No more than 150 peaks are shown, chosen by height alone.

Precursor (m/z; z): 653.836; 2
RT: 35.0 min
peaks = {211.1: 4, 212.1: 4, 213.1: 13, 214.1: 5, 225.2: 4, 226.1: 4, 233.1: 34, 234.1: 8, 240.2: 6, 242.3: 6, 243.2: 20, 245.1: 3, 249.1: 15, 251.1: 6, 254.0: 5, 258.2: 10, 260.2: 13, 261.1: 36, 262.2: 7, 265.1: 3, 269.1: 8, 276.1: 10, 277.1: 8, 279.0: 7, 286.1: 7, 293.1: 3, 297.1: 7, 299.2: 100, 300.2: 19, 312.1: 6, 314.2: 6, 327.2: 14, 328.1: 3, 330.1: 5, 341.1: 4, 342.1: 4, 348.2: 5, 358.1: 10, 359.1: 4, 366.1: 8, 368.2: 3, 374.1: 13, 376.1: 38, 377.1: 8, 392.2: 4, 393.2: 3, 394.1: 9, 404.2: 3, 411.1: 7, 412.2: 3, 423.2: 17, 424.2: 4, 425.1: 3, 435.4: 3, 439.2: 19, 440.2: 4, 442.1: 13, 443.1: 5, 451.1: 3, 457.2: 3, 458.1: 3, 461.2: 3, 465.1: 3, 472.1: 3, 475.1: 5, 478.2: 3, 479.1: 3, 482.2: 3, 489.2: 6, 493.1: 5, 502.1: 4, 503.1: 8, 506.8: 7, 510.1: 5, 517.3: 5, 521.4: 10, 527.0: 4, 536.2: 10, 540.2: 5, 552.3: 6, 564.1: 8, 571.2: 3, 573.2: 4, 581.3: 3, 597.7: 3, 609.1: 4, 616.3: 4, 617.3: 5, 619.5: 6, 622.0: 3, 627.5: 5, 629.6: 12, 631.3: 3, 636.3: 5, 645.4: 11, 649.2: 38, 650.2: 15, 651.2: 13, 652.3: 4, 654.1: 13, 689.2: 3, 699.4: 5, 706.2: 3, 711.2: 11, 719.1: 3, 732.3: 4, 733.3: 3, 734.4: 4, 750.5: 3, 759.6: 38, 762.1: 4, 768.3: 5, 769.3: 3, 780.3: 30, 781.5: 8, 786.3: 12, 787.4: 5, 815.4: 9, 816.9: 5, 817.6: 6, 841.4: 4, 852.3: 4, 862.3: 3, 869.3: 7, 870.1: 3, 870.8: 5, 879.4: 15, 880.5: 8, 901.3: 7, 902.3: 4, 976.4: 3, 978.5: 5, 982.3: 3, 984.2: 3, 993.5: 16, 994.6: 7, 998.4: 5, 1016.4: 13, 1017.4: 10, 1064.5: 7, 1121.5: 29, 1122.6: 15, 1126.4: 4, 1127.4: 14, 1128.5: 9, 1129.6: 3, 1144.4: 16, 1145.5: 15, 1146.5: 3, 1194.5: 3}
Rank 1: GQGANVEDLYIK (prob. 0.99)
Theoretical neutral mass: 1305.6565 Da
Share of listed intensity explained: 18%
Protein match: Glycine--tRNA ligase beta subunit (glyS, P54381)
Residues: 97-108
Observed mass: 1305.657 Da
Residues whose order the peaks leave open: G1-Q2, E7-D8, I11-K12
Ion assignments: b3 or y2-NH3 243.2, y2 260.2, a4 286.1, b4-NH3 297.1, b5-NH3 411.1, y3 423.2, y3 13C 424.2, b6-NH3 510.1, y4 536.2, y6 780.3, y6 13C 781.5, y7 879.4, y7 13C 880.5, y8-NH3 976.4, y8 993.5, y8 13C 994.6, y9 1064.5, y10 1121.5, y10 13C 1122.6

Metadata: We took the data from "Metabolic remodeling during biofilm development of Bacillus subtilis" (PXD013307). The material is from Bacillus subtilis subsp. subtilis NCIB 3610 = ATCC 6051 = DSM 10. Conditions of this sample: strain: NCIB 3610; material: pellicle biofilm cells; time: 28 h. The proteins were cleaved with trypsin. Dissociation method: HCD. Fragment masses are of low resolution, good to about 0.5 m/z.